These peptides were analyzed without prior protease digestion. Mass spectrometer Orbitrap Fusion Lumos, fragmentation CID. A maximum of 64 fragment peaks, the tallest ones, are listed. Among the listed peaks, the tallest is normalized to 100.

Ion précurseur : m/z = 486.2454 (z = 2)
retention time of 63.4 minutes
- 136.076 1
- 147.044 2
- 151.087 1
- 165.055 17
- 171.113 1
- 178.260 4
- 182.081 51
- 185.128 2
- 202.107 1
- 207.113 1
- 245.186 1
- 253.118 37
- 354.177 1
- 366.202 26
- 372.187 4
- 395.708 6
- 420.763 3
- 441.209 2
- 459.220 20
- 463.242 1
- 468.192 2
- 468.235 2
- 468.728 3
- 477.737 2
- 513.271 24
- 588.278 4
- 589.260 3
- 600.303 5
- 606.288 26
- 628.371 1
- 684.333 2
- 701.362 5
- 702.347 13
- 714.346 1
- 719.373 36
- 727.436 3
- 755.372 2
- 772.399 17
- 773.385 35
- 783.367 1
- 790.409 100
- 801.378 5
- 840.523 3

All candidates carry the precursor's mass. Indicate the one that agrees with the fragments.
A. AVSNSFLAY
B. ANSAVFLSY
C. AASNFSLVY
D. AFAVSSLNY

Chosen: A (AVSNSFLAY). b and y ions matched: 13 for A, 2 for B, 2 for C and 2 for D.

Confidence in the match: confident, 99%
Labelled peaks: imm(Y) at 136.076; b2 at 171.113; y1 at 182.081; int(LA) at 185.128; y2 at 253.118; b4-H2O at 354.177; y3 at 366.202; b4 at 372.187; b5-H2O at 441.209; b5 at 459.220; p-NH3 2+ at 477.737; y4 at 513.271; b6-H2O at 588.278; b6-NH3 at 589.260; y5 at 600.303; b6 at 606.288; b7-H2O at 701.362; b7-NH3 at 702.347; y6 at 714.346; b7 at 719.373; b8-H2O at 772.399; b8-NH3 at 773.385; y7-H2O at 783.367; b8 at 790.409; y7 at 801.378